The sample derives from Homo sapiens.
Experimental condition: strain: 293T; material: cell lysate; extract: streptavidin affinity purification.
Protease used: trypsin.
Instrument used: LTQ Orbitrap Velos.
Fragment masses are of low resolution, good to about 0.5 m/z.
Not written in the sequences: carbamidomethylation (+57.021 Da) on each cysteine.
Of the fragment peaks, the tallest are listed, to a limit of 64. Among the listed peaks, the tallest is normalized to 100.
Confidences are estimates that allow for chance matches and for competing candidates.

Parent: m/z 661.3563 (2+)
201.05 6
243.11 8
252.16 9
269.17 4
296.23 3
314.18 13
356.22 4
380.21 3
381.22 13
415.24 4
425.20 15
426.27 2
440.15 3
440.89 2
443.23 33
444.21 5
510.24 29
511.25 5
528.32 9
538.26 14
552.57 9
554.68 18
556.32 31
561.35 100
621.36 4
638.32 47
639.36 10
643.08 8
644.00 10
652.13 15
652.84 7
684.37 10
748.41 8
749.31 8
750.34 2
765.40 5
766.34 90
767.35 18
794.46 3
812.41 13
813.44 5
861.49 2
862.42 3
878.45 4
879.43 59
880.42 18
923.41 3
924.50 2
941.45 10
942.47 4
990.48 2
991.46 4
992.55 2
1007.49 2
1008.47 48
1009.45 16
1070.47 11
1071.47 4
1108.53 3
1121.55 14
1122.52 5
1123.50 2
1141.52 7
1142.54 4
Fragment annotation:
252.16  y2 +AR(+6.02)
381.22  y3 +E
510.24  y4 +E
638.32  y5 +Q
766.34  y6 +Q
879.43  y7 +I
440.15  y7++
1008.47  y8 +E
1121.55  y9 +L
561.35  y9++
201.05  b2 +SL
314.18  b3 +L
443.23  b4 +E
556.32  b5 +I
684.37  b6 +Q
812.41  b7 +Q
941.45  b8 +E
1070.47  b9 +E
1141.52  b10 +A
621.36  y5-NH3
748.41  y6-H2O
749.31  y6-NH3
861.49  y7-H2O
862.42  y7-NH3
990.48  y8-H2O
991.46  y8-NH3
296.23  b3-H2O
425.20  b4-H2O
538.26  b5-H2O
794.46  b7-H2O
923.41  b8-H2O
415.24  a4
528.32  a5
652.13  prec-H2O++
426.27  b4-H2O isotope
444.21  b4 isotope
511.25  y4 isotope
639.36  y5 isotope
750.34  y6-NH3 isotope
767.35  y6 isotope
813.44  b7 isotope
880.42  y7 isotope
942.47  b8 isotope
992.55  y8-NH3 isotope
1009.45  y8 isotope
1071.47  b9 isotope
1122.52  y9 isotope
1142.54  b10 isotope
First choice: SLLEIQQEEAR(+6.02) (99%)
Mods: a heavy SILAC label on R11 | Formula: C49[13C]6H94N16O21 | Calculated monoisotopic mass: 1320.6981 Da | Explained intensity: 89% | Backbone bonds with an ion: 9 of 10 | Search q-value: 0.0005 | Observed mass: 1320.698 Da